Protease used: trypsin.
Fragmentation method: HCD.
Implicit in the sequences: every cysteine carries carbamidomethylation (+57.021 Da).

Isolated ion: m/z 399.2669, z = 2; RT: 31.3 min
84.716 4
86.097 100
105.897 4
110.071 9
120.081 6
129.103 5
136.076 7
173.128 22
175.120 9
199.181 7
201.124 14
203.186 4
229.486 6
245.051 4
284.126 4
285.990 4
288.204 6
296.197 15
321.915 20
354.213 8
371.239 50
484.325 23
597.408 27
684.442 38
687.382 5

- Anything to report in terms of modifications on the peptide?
  None to report.

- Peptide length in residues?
  7 amino acid residues.

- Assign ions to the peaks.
  * 86.097 = imm(L/I)
* 371.239 = y3
* 684.442 = y6
* 597.408 = y5
* 484.325 = y4
* 173.128 = a2
* 296.197 = b3-18
* 201.124 = b2
* 175.120 = y1
* 354.213 = y3-17

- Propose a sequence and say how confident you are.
  LSLIPVR
Probability correct: 0.99

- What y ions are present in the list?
  y1, y3, y4, y5 and y6.